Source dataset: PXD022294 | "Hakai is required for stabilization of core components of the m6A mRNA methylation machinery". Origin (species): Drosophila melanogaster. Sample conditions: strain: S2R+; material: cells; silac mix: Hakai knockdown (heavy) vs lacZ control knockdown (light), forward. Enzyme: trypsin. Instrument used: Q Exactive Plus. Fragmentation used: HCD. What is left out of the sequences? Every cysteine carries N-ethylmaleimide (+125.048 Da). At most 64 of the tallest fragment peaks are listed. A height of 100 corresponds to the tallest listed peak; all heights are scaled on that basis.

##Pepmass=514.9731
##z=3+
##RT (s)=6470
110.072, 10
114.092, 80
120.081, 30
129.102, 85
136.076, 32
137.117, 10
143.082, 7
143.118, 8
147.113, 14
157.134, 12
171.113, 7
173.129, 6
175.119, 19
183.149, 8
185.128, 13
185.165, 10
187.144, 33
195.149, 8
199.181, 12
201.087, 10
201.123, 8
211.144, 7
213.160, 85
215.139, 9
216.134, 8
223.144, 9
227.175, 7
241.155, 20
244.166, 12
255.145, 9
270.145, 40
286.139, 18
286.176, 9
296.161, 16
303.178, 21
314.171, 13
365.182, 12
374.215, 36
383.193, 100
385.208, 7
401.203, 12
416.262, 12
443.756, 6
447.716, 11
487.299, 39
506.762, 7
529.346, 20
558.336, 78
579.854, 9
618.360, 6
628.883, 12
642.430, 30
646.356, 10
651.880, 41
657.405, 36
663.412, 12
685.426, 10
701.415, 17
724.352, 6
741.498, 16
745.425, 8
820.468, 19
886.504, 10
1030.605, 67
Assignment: (ac)-VVGSKPLYVALAQR, 0.85
Modified residues: acetylation on the N-terminus | Elemental formula: C71H119N19O19 | Theoretical neutral mass: 1541.8930 Da | Explained intensity: 51% | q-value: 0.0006 | Source protein: Polyadenylate-binding protein (pAbp, P21187) | Position in protein: 351-364 | Neutral mass: 1541.897 Da
Ion assignments: 175.119 (y1); 303.178 (y2); 374.215 (y3); 487.299 (y4); 558.336 (y5); 657.405 (y6); 820.468 (y7); 1030.605 (y9); 579.854 (y10^2+); 651.880 (y12^2+); 701.415 (y13^2+); 241.155 (b2); 385.208 (b4); 886.504 (b8); 443.756 (b8^2+); 223.144 (b2-H2O); 114.092 (a1); 213.160 (a2); 143.118 (int(VA-CO)); 157.134 (int(AL-CO)); 171.113 (int(VA)); 183.149 (int(PL-CO)); 185.128 (int(AL)); 211.144 (int(PL)); 216.134 (int(SK)); 136.076 (imm. Y)